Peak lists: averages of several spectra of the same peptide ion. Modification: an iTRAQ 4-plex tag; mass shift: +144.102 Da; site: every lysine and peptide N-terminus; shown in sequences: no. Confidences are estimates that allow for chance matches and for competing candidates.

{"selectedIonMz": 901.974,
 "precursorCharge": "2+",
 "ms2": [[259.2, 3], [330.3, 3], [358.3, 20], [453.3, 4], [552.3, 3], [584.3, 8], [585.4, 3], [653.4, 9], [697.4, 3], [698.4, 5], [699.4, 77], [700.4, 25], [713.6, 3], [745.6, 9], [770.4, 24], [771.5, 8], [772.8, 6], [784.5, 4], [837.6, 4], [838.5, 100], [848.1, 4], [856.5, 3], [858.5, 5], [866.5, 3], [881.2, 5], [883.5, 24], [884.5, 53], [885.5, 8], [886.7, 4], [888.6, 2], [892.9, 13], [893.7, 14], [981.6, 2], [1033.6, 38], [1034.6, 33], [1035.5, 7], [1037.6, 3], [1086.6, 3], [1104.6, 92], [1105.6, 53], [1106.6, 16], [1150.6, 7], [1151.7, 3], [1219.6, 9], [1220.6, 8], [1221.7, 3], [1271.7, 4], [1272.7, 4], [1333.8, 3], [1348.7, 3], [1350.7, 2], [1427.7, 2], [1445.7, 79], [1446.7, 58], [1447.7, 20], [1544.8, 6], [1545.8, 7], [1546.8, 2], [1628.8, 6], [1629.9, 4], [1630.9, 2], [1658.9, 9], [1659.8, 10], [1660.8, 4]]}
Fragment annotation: b1 at 259.2 | a2 at 330.3 | b2 at 358.3 | y3 at 453.3 | y4 at 552.3 | b4 at 584.3 | b4 iso1 at 585.4 | y5 at 653.4 | b5 at 699.4 | b5 iso1 at 700.4 | b6 at 770.4 | b6 iso1 at 771.5 | p-H2O²⁺ at 892.9 | y9 at 1033.6 | b9 at 1037.6 | y10-H2O at 1086.6 | y10 at 1104.6 | y10 iso1 at 1105.6 | b10 at 1150.6 | b10 iso1 at 1151.7 | y11 at 1219.6 | y11 iso1 at 1220.6 | b12-NH3 at 1333.8 | y12 at 1348.7 | b12 at 1350.7 | y13-H2O at 1427.7 | y13 at 1445.7 | y13 iso1 at 1446.7 | y14 at 1544.8 | y14 iso1 at 1545.8 | b14 at 1628.8 | b14 iso1 at 1629.9
Top candidate: NVPEDAPLGLTVYDR
Match confidence: 99%
Mods: only the fixed ones
Formula: C77[13C]3H127N20[15N]O26
Protein: Protein TIC 55, chloroplastic (TIC55, Q9SK50)
Residues: 96-110
Taxon: Arabidopsis thaliana

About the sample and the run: This sample is of Arabidopsis thaliana origin. MS/MS fragmentation: CID. Low-resolution MS/MS; allow 0.5 m/z on fragment masses.